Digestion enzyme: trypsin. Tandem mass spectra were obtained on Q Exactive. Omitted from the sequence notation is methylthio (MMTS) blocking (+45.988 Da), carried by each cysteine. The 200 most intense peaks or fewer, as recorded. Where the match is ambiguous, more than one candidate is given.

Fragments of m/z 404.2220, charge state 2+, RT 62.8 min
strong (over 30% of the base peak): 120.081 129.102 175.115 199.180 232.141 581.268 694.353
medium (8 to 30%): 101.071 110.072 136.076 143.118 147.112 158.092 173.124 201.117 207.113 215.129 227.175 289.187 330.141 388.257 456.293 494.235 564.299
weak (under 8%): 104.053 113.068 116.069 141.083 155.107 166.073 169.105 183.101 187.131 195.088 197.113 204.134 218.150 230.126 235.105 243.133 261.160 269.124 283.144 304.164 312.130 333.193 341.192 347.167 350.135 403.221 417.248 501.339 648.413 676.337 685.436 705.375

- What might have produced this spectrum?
  ILSFDGR
Match probability: 99%

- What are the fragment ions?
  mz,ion
120.081,immonium F
158.092,y1-NH3
199.180,a2
207.113,internal SF-CO
227.175,b2
232.141,y2
235.105,internal SF
330.141,y3-NH3
347.167,y3
350.135,internal SFD
494.235,y4
581.268,y5
676.337,y6-H2O
694.353,y6

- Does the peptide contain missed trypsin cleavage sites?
  The peptide contains none.

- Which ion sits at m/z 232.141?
  m/z 232.141 = y2; the last 2 residues (GR), charge 1+.

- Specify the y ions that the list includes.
  y2, y3, y4, y5 and y6.